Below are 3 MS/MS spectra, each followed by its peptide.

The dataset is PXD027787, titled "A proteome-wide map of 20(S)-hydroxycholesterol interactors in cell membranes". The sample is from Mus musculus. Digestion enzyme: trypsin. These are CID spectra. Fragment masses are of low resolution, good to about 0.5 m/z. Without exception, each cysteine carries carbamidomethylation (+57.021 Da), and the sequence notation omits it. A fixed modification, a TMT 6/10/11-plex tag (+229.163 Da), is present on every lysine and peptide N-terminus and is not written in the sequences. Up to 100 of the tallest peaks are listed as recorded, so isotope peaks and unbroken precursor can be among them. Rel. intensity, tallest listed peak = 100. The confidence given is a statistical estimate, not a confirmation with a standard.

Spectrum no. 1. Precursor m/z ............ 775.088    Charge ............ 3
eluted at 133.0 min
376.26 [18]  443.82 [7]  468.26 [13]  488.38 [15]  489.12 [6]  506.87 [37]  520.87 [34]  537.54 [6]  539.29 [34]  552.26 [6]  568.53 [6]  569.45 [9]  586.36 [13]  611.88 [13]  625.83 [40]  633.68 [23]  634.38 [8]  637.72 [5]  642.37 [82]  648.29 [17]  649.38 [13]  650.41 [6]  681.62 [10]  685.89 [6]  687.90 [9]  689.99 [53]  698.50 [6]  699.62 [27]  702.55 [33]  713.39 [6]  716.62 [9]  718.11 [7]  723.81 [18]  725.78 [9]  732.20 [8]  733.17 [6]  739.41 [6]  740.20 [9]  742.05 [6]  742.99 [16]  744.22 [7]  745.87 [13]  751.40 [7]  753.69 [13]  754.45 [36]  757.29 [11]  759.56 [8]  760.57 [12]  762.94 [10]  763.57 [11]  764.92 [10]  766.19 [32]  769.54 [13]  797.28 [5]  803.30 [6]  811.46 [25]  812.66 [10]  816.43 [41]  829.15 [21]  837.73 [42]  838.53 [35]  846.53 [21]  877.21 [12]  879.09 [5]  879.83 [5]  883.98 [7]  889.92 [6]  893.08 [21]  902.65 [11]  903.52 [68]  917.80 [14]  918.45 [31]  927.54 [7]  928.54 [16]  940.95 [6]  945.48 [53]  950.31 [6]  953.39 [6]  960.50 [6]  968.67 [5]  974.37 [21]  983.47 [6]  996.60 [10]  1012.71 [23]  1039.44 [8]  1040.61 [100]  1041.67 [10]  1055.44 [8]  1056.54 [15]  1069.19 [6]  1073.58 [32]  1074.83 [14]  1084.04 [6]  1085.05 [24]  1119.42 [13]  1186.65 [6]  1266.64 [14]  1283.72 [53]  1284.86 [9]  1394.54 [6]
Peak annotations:
376.26 → y1 +K
539.29 → y2 +Y
702.55 → y3 +Y
816.43 → y4 +N
945.48 → y5 +E
1073.58 → y6 +Q
1186.65 → y7 +L
1283.72 → y8 +P
642.37 → y8^2+
739.41 → y10^2+ +GH
586.36 → b3 +ENI
846.53 → b5 +LF
903.52 → b6 +G
1040.61 → b7 +H
520.87 → b7^2+
569.45 → b8^2+ +P
625.83 → b9^2+ +L
689.99 → b10^2+ +Q
754.45 → b11^2+ +E
811.46 → b12^2+ +N
893.08 → b13^2+ +Y
927.54 → y5-H2O
928.54 → y5-NH3
1056.54 → y6-NH3
1266.64 → y8-NH3
883.98 → b13-H2O^2+
1041.67 → b7 iso1
1284.86 → y8 iso1
Candidate peptides:
#1 ENILFGHPLQENYYK - very strong
Explained intensity: 50%

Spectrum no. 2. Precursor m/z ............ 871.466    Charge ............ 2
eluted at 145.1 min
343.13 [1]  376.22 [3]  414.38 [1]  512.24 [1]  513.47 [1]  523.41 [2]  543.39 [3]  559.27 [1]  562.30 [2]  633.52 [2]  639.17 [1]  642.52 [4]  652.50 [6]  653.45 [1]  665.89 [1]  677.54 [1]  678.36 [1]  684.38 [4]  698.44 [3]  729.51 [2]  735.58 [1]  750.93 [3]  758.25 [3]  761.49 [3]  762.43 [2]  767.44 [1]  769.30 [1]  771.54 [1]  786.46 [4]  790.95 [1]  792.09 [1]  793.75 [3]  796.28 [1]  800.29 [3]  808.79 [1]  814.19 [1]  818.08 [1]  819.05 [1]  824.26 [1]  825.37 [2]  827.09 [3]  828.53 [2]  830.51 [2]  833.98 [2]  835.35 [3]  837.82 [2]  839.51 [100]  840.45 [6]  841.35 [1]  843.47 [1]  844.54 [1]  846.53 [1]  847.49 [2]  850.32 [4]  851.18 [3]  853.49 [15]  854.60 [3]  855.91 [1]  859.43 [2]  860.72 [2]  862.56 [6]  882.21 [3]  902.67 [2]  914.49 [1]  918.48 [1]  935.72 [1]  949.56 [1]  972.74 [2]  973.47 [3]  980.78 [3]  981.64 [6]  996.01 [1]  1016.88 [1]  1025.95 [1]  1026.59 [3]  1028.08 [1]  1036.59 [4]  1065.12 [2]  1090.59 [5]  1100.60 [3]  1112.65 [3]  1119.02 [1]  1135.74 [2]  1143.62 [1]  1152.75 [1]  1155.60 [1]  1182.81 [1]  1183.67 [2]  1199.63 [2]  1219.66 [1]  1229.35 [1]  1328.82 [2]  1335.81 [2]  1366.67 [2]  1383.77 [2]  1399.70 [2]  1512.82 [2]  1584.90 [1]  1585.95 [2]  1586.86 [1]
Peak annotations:
376.22 → y1 +K
652.50 → y3 +EF
1100.60 → y6 +WM(+15.99)D
1399.70 → y9 +AEV
543.39 → b3 +LAE
642.52 → b4 +V
1090.59 → b7 +WM(+15.99)D
862.56 → precursor-H2O^2+
653.45 → y3 iso1
Candidate peptides:
#1 LAEVWM(+15.99)DEFK - strong
Explained intensity: 10%

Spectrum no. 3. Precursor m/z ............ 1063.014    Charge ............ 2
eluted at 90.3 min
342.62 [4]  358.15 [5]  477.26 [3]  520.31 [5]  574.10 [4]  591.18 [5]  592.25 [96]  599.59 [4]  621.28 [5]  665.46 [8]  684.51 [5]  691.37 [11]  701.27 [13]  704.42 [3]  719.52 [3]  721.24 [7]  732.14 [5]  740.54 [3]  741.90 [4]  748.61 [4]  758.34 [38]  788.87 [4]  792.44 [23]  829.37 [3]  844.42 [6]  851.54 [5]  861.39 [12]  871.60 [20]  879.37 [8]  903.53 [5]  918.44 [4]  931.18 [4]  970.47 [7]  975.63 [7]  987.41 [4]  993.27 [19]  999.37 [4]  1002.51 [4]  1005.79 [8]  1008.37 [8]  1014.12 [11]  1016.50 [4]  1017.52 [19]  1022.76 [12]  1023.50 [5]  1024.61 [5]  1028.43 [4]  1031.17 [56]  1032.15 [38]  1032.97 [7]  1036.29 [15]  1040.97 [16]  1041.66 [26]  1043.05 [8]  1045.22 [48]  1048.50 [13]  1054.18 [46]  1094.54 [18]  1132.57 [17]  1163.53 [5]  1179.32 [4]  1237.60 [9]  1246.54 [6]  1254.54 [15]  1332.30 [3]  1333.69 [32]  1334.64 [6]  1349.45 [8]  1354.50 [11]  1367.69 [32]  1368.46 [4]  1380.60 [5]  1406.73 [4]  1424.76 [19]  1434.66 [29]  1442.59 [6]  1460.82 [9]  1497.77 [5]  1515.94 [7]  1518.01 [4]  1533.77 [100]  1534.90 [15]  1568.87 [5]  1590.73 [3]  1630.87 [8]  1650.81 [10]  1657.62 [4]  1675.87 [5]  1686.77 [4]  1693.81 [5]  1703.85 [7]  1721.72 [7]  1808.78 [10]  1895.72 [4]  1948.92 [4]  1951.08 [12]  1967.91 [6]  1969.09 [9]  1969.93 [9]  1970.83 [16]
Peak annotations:
701.27 → y6
758.34 → y7 +G
871.60 → y8 +L
1031.17 → y9 +C
1132.57 → y10 +T
1246.54 → y11 +N
1333.69 → y12 +S
1434.66 → y13 +T
1533.77 → y14 +V
1808.78 → y16 +CD
477.26 → b2 +SC
592.25 → b3 +D
691.37 → b4 +V
792.44 → b5 +T
879.37 → b6 +S
993.27 → b7 +N
1094.54 → b8 +T
1254.54 → b9 +C
1367.69 → b10 +L
1424.76 → b11 +G
1721.72 → b14 +PSI
1951.08 → b16 +QT
740.54 → y7-H2O
1630.87 → y15-H2O
574.10 → b3-H2O
861.39 → b6-H2O
975.63 → b7-H2O
1237.60 → b9-NH3
1349.45 → b10-H2O
1406.73 → b11-H2O
1590.73 → b13-H2O
1703.85 → b14-H2O
851.54 → a6
1693.81 → a14
1054.18 → precursor-H2O^2+
1032.15 → y9 iso1
1334.64 → y12 iso1
1534.90 → y14 iso1
Candidate peptides:
#1 SCDVTSNTCLGPSIQTR - very strong
Explained intensity: 62%